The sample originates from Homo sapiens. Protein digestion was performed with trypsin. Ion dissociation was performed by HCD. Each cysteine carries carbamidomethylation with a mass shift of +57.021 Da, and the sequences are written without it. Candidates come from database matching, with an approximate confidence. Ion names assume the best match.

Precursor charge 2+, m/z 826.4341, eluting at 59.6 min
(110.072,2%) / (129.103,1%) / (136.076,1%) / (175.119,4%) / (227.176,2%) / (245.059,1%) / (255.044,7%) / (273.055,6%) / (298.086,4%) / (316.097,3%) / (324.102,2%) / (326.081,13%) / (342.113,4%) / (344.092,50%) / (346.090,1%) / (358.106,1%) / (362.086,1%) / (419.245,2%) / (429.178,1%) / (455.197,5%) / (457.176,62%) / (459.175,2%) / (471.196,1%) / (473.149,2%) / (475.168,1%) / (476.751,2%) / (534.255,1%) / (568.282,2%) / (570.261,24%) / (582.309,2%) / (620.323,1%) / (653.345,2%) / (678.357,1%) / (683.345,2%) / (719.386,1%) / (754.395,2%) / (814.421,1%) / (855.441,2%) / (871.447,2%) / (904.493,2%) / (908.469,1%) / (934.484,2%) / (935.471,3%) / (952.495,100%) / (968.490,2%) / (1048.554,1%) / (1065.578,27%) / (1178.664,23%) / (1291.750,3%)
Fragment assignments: 136.076 = Y immonium, 175.119 = y_1, 227.176 = internal IL, 419.245 = y_3, 476.751 = y_8 2+, 534.255 = internal PTTAY, 582.309 = y_4, 653.345 = y_5, 754.395 = y_6, 855.441 = y_7, 934.484 = y_8-H2O, 935.471 = y_8-NH3, 952.495 = y_8, 1048.554 = y_9-NH3, 1065.578 = y_9, 1178.664 = y_10, 1291.750 = y_11
Likeliest peptide: (+42.01)-CSAILLPTTAYMLR
Match confidence: 0.99
Mods: acetylation on the N-terminus | Error: +3.8 ppm | Matched intensity: 46% | Source protein: Probable imidazolonepropionase (AMDHD1, Q96NU7) | Protein positions: 300-313 | Residues the ladder does not order: C1-A3, M12-L13